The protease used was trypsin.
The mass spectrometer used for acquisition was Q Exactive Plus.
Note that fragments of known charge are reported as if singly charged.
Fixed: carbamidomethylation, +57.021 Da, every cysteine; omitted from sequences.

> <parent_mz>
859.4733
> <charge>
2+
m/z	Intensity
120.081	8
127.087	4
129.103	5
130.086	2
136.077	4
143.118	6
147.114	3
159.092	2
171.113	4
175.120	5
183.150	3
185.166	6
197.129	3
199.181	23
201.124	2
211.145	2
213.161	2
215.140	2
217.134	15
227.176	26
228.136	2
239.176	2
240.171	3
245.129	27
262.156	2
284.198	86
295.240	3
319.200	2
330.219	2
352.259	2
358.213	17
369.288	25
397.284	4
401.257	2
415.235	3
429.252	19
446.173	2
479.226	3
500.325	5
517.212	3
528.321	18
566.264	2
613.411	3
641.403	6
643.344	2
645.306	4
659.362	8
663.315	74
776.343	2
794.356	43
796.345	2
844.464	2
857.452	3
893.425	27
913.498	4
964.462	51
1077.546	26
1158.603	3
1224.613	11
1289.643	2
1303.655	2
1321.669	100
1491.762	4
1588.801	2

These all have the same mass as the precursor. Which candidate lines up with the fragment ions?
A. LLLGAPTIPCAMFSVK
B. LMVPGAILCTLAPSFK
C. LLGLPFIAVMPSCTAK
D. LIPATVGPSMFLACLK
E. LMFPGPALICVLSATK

C fits best.

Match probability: 99%
Peak assignments: 147.114 [y(1)]; 319.200 [y(3)]; 479.226 [y(4)]; 566.264 [y(5)]; 663.315 [y(6)]; 794.356 [y(7)]; 893.425 [y(8)]; 964.462 [y(9)]; 1077.546 [y(10)]; 1224.613 [y(11)]; 1321.669 [y(12)]; 1491.762 [y(14)]; 227.176 [b(2)]; 284.198 [b(3)]; 397.284 [b(4)]; 641.403 [b(6)]; 129.103 [y(1)-H2O]; 130.086 [y(1)-NH3]; 201.124 [y(2)-NH3]; 645.306 [y(6)-H2O]; 776.343 [y(7)-H2O]; 1303.655 [y(12)-H2O]; 199.181 [a(2)]; 369.288 [a(4)]; 613.411 [a(6)]; 143.118 [internal-LG-CO]; 171.113 [internal-LG]; 183.150 [internal-LP-CO]; 211.145 [internal-LP]; 217.134 [internal-PF-CO]; 245.129 [internal-PF]; 358.213 [internal-LPF]; 415.235 [internal-GLPF]; 429.252 [internal-PFIA]; 446.173 [internal-PSCT]; 517.212 [internal-PSCTA]; 528.321 [internal-PFIAV]; 659.362 [internal-PFIAVM]; 120.081 [F immonium]